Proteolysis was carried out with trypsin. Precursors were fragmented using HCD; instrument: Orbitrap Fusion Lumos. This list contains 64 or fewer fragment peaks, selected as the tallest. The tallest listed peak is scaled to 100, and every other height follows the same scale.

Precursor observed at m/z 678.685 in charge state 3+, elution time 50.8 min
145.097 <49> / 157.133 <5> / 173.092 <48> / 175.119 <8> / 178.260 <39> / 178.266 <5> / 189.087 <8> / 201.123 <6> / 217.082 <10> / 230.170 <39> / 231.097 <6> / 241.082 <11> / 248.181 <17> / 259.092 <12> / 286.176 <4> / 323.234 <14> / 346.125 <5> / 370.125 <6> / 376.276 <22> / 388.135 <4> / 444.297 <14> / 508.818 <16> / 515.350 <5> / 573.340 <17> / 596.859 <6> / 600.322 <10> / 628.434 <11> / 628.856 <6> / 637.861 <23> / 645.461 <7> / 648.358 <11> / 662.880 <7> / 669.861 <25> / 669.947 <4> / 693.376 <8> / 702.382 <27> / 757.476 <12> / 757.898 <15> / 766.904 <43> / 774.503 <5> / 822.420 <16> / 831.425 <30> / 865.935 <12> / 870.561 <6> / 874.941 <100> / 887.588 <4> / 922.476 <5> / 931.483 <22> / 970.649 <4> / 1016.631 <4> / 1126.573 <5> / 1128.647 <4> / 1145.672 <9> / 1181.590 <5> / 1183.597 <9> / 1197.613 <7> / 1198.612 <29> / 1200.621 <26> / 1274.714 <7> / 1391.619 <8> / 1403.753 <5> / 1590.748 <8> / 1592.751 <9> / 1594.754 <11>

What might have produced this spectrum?
TALSEEEEEELELRK[+229.1629]
Confidence in the match: 99%

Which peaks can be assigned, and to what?
874.941 = y12^2+; 145.097 = a2; 173.092 = b2; 766.904 = y10^2+; 230.170 = intact tag; 831.425 = y11^2+; 702.382 = y9^2+; 637.861 = y8^2+; 931.483 = y13^2+; 376.276 = y1; 573.340 = y7^2+; 508.818 = y6^2+; 822.420 = y11-H2O^2+; 757.898 = y10-H2O^2+; 444.297 = y5^2+; 323.234 = y3^2+; 757.476 = y4-NH3; 865.935 = y12-H2O^2+; 259.092 = int EE; 241.082 = int EE-H2O; 628.434 = y3-NH3; 217.082 = int SE; 1145.672 = y7; 693.376 = y9-H2O^2+; 189.087 = int SE-CO; 645.461 = y3; 1274.714 = y8; 628.856 = y8-H2O^2+; 201.123 = int LS; 370.125 = int EEE-H2O; 870.561 = y5-NH3; 231.097 = int EE-CO; 1403.753 = y9; 515.350 = y2-NH3; 346.125 = int SEE; 922.476 = y13-H2O^2+; 774.503 = y4; 286.176 = b3; 1016.631 = y6; 388.135 = int EEE; 887.588 = y5; 1128.647 = y7-NH3

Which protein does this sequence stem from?
Midasin (Mdn1, A0A9J7FJL6), residues 3555 to 3569 (other genes whose proteins hold it: 1).

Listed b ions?
b2 and b3.